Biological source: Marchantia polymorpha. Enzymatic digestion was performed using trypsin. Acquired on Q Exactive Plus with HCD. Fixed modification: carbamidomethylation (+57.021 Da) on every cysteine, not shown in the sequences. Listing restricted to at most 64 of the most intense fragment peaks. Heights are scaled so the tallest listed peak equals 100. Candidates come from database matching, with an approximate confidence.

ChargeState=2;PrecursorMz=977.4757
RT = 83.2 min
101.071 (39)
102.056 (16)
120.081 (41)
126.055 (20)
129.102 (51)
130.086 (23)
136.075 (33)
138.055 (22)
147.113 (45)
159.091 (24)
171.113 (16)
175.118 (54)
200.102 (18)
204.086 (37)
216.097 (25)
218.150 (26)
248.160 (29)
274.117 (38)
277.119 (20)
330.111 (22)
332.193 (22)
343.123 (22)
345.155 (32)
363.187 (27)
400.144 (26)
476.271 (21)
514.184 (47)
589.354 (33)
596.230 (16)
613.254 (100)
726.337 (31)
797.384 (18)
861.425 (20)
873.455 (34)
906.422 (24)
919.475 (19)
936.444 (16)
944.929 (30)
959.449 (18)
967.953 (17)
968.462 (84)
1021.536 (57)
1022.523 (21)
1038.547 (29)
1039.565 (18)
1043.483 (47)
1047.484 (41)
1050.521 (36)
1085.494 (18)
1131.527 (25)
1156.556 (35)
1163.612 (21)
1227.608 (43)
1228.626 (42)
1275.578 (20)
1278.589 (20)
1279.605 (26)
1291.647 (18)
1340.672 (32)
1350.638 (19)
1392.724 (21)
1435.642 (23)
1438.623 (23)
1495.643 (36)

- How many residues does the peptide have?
  17 residues in total.

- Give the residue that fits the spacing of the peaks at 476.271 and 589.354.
  The spacing of 113.083 matches leucine or isoleucine (L/I), whose residue mass is 113.084.

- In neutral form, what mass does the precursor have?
  1952.937 Da, calculated as (m/z − 1.00728) × 2.

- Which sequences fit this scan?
  #1 QAM[Oxidation]TNTQIMCAVLLDTK (confident, 99%)

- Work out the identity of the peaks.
  a1 101.071, y1-H2O 129.102, y1-NH3 130.086, y1 147.113, b2 200.102, y2 248.160, b3-NH3 330.111, y3 363.187, y4 476.271, y5 589.354, prec-H2O(2+) 968.462, y9 1050.521, y10 1163.612, y12 1392.724

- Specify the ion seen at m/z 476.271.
  You are looking at y4 at m/z 476.271, which corresponds to the last 4 residues (LDTK), charge 1+.

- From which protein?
  Pyruvate kinase (AXG93_626s1010, A0A176W228), residues 213 to 229; number of other genes with the same peptide: 1.

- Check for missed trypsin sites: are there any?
  The peptide contains none.